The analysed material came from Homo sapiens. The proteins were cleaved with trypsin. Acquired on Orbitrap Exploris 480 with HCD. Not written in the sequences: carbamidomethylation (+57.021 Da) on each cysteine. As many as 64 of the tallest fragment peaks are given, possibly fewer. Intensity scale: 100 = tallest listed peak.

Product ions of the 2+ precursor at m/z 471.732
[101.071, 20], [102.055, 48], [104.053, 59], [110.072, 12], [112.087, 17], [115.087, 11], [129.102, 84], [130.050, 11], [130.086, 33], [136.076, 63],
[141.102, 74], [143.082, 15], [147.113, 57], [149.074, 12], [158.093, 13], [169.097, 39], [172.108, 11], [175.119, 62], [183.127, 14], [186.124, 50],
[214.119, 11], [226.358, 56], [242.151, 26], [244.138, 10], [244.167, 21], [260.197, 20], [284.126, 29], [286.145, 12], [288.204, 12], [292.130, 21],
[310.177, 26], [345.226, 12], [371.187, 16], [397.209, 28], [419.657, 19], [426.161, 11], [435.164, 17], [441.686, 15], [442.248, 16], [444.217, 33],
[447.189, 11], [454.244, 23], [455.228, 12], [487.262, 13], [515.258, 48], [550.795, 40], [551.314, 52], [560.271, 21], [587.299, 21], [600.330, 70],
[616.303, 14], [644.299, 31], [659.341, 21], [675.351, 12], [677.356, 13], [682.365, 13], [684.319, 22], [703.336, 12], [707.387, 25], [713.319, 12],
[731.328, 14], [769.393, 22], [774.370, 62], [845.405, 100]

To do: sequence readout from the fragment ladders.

With m/z 471.732 and charge 2+, the precursor has a neutral mass of 941.449 Da.

Beginning at water plus a proton (19.018), read the y ions from the C-terminus:
y1 147.113: +128.095 = K
y2 310.177: +163.064 = Y
y3 397.209: +87.032 = S
y4 560.271: +163.062 = Y
y5 659.341: +99.070 = V
y6 774.370: +115.029 = D
y7 845.405: +71.035 = A
From the final y ion to the whole peptide (MH+): 97.05 = P

In the b series, reading runs from the N-terminus and begins at a proton (1.007):
b2 169.097: +168.090 = a gap (could be A + P, in either order)
b3 284.126: +115.029 = D

PADVYSYK matches; calculated mass 941.449 Da.

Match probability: 99%
Matched peaks: 129.10: y1-H2O, 130.09: y1-NH3, 136.08: Imm-Y, 141.10: a2, 147.11: y1, 169.10: b2, 284.13: b3, 310.18: y2, 397.21: y3, 560.27: y4, 659.34: y5, 774.37: y6, 845.41: y7